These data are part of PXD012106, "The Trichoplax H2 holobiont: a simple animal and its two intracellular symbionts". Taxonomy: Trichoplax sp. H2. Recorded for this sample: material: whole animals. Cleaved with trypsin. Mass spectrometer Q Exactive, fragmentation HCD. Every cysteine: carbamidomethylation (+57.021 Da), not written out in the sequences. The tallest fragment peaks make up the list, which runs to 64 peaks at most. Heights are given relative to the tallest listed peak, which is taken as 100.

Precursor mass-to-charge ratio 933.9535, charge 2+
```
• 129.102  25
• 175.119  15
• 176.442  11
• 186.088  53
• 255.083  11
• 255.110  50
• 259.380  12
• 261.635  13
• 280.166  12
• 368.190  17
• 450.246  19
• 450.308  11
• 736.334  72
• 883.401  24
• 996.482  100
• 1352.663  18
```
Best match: NASLEENILFGNDQFR
Certainty: 90%
Close rivals: n/a
PTMs: none | Molecular formula: C81H123N23O28 | Theoretical neutral mass: 1865.8908 Da | Precursor mass error: +0.9 ppm | Intensity explained: 79% | Cleavages seen: 7 of 15 | Source protein: Uncharacterized protein (TRIADDRAFT_60846, B3S9B5) | Position in protein: 548-563 | Observed mass: 1865.892 Da
Fragment matches: [(996.482, "y8"), (736.334, "y6"), (186.088, "b2"), (255.110, "b3-H2O"), (883.401, "y7"), (450.246, "y3"), (1352.663, "y11"), (368.190, "b4-H2O"), (175.119, "y1")]